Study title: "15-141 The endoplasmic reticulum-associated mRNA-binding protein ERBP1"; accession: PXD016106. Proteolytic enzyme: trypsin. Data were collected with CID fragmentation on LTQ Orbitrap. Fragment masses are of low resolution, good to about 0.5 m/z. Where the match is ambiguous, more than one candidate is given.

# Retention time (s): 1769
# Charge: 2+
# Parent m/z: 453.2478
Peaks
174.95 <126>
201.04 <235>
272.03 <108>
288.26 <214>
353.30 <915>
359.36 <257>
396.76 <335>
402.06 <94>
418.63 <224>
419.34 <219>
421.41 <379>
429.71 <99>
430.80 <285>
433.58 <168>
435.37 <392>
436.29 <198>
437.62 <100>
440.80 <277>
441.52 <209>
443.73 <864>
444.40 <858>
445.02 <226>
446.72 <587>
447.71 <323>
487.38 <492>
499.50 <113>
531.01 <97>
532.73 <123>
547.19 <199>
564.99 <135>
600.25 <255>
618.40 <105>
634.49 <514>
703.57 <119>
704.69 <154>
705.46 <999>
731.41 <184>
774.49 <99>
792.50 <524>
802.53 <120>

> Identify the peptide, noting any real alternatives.
ISAM(+15.99)GAAIR
P(correct): 0.99

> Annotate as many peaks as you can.
288.26 is y2 +IR | 359.36 is y3 +A | 487.38 is y5 +GA | 634.49 is y6 +M(+15.99) | 705.46 is y7 +A | 353.30 is y7++ | 792.50 is y8 +S | 396.76 is y8++ | 419.34 is b4 | 547.19 is b6 +GA | 618.40 is b7 +A | 731.41 is b8 +I | 774.49 is y8-H2O | 444.40 is precursor-H2O++